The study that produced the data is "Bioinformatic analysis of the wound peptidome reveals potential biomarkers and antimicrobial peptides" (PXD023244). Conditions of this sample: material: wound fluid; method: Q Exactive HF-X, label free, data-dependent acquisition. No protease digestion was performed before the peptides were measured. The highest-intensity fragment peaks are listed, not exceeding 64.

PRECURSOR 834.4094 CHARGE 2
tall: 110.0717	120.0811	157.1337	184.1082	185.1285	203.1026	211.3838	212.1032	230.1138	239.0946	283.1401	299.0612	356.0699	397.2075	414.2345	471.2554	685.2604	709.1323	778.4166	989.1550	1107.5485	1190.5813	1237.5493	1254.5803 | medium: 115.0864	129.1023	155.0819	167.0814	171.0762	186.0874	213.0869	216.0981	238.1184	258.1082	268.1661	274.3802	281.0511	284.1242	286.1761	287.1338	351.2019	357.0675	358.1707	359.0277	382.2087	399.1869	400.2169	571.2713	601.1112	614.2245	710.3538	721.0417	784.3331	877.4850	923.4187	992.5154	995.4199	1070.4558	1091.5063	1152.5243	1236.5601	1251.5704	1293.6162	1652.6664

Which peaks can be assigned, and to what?
414.2345 [y4], 185.1285 [b2], 286.1761 [b3], 400.2169 [b4], 471.2554 [b5], 778.4166 [b8], 877.4850 [b9], 992.5154 [b10], 1107.5485 [b11], 1254.5803 [b12], 397.2075 [y4-17], 1251.5704 [y12-17], 268.1661 [b3-18], 382.2087 [b4-18], 1190.5813 [b12-64], 1236.5601 [b12-18], 1237.5493 [b12-17], 157.1337 [a2], 283.1401 [internal-PNA], 287.1338 [internal-TNA], 110.0717 [immonium H]

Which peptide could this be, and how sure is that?
ALTNAVAHVDDM[Oxidation]PNAL (prob. 0.99)

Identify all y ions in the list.
y4.

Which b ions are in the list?
b2, b3, b4, b5, b8, b9, b10, b11 and b12.

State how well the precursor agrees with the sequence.
Calc. m/z 834.4065, error +3.5 ppm.

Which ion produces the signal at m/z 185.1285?
m/z: 185.1285 | Ion: b2 | Description: the first 2 residues (AL), charge 1+